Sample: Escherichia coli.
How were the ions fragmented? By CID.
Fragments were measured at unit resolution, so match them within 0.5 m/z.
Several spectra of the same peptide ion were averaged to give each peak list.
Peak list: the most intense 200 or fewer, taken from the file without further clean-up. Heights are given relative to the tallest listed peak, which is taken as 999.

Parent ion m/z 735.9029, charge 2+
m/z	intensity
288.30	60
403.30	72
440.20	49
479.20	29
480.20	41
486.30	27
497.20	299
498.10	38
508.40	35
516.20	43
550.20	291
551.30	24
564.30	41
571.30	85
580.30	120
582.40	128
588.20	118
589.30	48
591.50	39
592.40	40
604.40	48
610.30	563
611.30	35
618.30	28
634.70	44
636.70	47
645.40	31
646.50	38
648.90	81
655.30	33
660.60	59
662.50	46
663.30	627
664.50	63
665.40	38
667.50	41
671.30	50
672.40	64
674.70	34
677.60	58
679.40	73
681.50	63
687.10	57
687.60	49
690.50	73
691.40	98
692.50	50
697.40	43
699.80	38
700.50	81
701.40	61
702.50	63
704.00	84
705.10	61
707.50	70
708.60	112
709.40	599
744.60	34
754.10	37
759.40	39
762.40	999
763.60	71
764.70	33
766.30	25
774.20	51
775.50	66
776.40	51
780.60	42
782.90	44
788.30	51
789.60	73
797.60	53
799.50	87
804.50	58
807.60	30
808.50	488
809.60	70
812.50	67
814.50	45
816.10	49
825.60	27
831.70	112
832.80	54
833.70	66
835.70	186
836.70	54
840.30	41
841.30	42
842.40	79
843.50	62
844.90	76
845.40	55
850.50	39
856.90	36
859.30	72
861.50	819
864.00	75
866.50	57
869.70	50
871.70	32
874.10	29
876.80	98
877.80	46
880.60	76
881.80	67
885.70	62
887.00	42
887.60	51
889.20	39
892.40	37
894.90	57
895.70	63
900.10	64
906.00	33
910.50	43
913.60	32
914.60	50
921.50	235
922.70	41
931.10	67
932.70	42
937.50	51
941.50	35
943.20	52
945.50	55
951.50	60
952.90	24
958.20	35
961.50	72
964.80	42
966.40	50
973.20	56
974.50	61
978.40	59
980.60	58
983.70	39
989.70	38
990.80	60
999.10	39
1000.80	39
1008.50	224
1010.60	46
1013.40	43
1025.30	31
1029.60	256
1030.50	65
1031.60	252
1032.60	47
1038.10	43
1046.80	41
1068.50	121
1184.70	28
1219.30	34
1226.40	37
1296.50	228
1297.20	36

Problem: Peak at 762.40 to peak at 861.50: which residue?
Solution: They sit 99.10 apart, and that matches valine (V) (residue mass 99.07).

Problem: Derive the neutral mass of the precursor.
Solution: Mass (neutral) 1469.791 Da, computed as (m/z − 1.00728) × 2.

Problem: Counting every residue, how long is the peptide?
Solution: It contains 13 residues.

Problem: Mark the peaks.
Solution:
403.30,y(3)
550.20,y(4)
663.30,y(5)
762.40,y(6)
861.50,y(7)
974.50,y(8)
1031.60,y(9)
580.30,y(10)^2
440.20,b(4)
497.20,b(5)
610.30,b(6)
709.40,b(7)
808.50,b(8)
921.50,b(9)
1068.50,b(10)
571.30,y(10)-H2O^2
479.20,b(5)-H2O
480.20,b(5)-NH3
691.40,b(7)-H2O
498.10,b(5)+i
551.30,y(4)+i
611.30,b(6)+i
692.50,b(7)-H2O+i
763.60,y(6)+i
809.60,b(8)+i
1032.60,y(9)+i

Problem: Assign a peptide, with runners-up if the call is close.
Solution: Q(pyro)SLQGLVVLM(ox)DIR
How sure: confident, 99%

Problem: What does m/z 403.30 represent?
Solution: The m/z 403.30 peak is y(3), meaning the last 3 residues (DIR), charge 1+.

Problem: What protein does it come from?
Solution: Probable GTP-binding protein EngB (engB, P0A6P7), residues 107 to 119.